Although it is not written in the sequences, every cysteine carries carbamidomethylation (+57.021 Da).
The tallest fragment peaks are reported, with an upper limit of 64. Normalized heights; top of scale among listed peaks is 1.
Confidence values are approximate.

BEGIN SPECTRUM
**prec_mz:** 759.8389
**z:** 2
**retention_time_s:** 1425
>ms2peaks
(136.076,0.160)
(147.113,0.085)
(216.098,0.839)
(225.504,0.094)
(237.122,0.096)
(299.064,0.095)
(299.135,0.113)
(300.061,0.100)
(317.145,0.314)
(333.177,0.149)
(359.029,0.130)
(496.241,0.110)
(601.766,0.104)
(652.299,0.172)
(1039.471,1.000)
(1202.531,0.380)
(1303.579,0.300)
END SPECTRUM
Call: TNTYGDENKYGEK (99%)
PTMs: none
Monoisotopic mass: 1517.6634 Da
Error: -0.1 ppm
Peak labels: {"136.076": "Y immonium", "147.113": "y1", "216.098": "b2", "299.135": "b3-H2O", "317.145": "b3", "333.177": "y3", "496.241": "y4", "601.766": "y10^2+", "652.299": "y11^2+", "1039.471": "y9", "1202.531": "y10", "1303.579": "y11"}

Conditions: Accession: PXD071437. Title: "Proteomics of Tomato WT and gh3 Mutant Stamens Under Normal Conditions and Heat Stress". The specimen is from Solanum lycopersicum. Sample details: strain: Micro-Tom; material: stamens from 10 mm floral buds. Digestion enzyme: trypsin. Mass spectrometer used: Q Exactive.